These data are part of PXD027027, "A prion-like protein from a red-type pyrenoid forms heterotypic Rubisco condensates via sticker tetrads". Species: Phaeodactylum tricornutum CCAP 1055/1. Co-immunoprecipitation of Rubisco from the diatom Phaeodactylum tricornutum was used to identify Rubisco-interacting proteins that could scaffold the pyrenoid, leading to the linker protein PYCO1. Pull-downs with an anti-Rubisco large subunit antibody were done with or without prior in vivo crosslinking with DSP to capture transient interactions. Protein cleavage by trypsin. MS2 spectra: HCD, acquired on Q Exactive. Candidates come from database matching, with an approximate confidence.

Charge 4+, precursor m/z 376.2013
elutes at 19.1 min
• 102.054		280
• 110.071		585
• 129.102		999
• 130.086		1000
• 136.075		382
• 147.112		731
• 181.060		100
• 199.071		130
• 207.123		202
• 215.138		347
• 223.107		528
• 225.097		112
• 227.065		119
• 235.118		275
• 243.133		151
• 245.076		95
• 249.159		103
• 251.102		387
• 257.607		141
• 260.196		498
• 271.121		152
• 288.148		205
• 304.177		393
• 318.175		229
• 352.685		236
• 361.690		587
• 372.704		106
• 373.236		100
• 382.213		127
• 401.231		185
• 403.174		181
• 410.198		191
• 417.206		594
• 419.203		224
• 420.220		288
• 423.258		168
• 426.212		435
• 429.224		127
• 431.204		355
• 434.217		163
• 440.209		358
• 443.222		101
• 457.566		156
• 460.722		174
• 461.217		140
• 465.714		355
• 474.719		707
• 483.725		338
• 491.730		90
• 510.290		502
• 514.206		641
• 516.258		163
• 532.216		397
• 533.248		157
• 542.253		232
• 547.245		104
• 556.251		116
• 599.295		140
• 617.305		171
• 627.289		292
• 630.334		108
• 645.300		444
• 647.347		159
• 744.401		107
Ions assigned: y1 +K (147.112) | y2 +L (260.196) | y3 +Y (423.258) | y4 +S (510.290) | y5 +H (647.347) | y6 +P (744.401) | y6^2 (372.704) | y9^3 +MRI (382.213) | y10^2 +D (630.334) | b2 +LE (243.133) | b5 +DMR (645.300) | y1-H2O (129.102) | y1-NH3 (130.086) | b5-H2O (627.289) | a2 (215.138) | a5 (617.305) | internal MRI (401.231) | internal DMR (403.174) | internal DMRI (516.258) | internal EDMR (532.216) | immonium E (102.054) | immonium H (110.071) | immonium Y (136.075)
Possible peptides: {"LEDMRIPHSYLK": 0.99}
Molecular formula: C67H108N18O19S
Calculated mass: 1500.7759 Da
Bonds covered: 9 of 11
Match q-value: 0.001
From protein: Ribulose bisphosphate carboxylase large chain (rbcL, Q9TK52)
Residues: 139-150
Organism: Phaeodactylum tricornutum
Residues the ladder does not order: L1-E2, M4-R5